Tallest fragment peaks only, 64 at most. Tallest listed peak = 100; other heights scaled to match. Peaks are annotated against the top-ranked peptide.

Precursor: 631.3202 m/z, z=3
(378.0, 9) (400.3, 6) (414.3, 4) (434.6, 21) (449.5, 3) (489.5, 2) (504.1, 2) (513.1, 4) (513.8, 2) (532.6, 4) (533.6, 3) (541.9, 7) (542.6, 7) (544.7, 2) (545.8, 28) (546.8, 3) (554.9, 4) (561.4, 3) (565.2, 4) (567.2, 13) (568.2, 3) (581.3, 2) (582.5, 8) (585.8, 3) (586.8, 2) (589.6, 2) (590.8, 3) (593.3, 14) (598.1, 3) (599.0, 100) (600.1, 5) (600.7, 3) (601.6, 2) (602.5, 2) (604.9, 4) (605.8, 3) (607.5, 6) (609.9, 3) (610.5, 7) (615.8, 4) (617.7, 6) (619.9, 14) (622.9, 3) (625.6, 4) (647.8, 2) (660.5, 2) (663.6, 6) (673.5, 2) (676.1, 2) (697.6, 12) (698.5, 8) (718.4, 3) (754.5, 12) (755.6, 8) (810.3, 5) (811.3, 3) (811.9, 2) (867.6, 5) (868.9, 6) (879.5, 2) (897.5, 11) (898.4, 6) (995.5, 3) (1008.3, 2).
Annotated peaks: b6 2+ = 378.0, b2 = 414.3, b7 2+ = 434.6, y4 = 567.2, y4 13C = 568.2, parent-H3PO4 3+ = 599.0, y11 2+ = 647.8, b5 = 697.6, b6 = 754.5, y6 = 810.3, y6 13C = 811.3, b7 = 867.6, y7 = 897.5, y7 13C = 898.4, b8 = 995.5
Likeliest peptide: (+229.16)-ALPSVGLQSDQS(+79.97)PQR
How sure: 98%
Monoisotopic mass: 1890.9403 Da
Share of listed intensity explained: 47%
Bonds covered: 8 of 14
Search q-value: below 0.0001
Neutral mass: 1890.939 Da
Order taken from the database: A1-L2, P3-S4, D10-Q11, S12-R15

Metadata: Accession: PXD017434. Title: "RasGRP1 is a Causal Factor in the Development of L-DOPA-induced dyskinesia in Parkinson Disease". The material is from Mus musculus. The protease here was trypsin. Note that the data were acquired on Orbitrap Fusion with CID fragmentation. Expect fragment mass errors of up to 0.5 m/z.